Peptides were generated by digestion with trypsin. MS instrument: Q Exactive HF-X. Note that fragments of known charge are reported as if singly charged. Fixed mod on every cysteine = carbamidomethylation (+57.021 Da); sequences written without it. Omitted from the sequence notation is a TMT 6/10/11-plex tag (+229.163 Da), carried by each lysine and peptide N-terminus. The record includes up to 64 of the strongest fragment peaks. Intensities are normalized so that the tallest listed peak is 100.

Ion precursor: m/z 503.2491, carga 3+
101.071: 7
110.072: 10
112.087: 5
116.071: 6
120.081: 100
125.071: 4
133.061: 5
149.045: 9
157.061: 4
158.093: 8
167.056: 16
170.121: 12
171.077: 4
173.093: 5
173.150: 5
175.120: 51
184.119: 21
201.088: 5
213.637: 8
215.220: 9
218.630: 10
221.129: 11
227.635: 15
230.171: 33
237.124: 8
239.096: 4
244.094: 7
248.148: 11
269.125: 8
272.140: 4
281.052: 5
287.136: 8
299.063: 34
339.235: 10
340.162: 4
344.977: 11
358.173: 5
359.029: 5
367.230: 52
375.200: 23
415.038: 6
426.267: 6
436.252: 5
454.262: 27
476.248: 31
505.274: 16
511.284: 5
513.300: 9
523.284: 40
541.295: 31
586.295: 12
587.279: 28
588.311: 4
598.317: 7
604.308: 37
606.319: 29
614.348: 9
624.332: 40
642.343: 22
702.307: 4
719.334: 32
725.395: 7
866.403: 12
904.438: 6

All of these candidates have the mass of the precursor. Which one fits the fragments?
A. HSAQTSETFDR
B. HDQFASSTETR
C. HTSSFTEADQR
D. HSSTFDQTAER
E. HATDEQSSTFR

D fits best.

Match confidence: secure, 99%
Annotated peaks: 175.120 (y1 +R); 375.200 (y3 +AE); 476.248 (y4 +T); 604.308 (y5 +Q); 719.334 (y6 +D); 866.403 (y7 +F); 367.230 (b1 +H); 184.119 (b1²⁺); 454.262 (b2 +S); 227.635 (b2²⁺); 541.295 (b3 +S); 642.343 (b4 +T); 904.438 (b6 +FD); 158.093 (y1-NH3); 287.136 (y2-NH3); 358.173 (y3-NH3); 586.295 (y5-H2O); 587.279 (y5-NH3); 702.307 (y6-NH3); 436.252 (b2-H2O); 218.630 (b2-H2O²⁺); 523.284 (b3-H2O); 624.332 (b4-H2O); 339.235 (a1); 426.267 (a2); 513.300 (a3); 614.348 (a4); 173.093 (int(TA)); 201.088 (int(AE)); 244.094 (int(DQ)); 101.071 (imm(Q)); 110.072 (imm(H)); 112.087 (imm(R-NH3)); 120.081 (imm(F)); 230.171 (cleaved tag)